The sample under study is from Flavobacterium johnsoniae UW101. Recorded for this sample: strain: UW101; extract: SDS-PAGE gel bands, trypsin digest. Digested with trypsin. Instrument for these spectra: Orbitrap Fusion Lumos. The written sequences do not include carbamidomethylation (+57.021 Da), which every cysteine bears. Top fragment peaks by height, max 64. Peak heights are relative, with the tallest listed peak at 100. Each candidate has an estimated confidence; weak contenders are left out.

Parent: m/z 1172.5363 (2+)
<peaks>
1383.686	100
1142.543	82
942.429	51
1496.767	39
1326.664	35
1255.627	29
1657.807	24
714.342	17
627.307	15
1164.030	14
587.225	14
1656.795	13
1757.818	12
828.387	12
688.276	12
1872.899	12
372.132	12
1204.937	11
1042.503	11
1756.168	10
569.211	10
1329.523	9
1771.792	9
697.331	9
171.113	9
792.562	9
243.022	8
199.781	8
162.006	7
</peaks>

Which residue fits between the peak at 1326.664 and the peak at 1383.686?
Subtraction gives 57.022, which matches the residue mass of glycine (G) (57.021).

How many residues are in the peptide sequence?
Peptide length = 22 residues.

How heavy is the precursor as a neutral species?
2343.058 Da, which is the difference m/z − 1.00728 multiplied by 2.

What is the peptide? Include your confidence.
TPGGCNTCLGAITVNNSTSYTR
Assignment confidence: 99%

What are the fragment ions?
{"171.113": "a2", "372.132": "int(PGGC)", "569.211": "b6-H2O", "587.225": "b6", "627.307": "y5", "688.276": "b7", "714.342": "y6", "828.387": "y7", "942.429": "y8", "1142.543": "y10", "1164.030": "parent-NH3²⁺", "1255.627": "y11", "1326.664": "y12", "1383.686": "y13", "1496.767": "y14", "1656.795": "y15", "1657.807": "y15+i"}

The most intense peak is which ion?
Identity of m/z 1383.686: y13 - the last 13 residues (GAITVNNSTSYTR), charge 1+.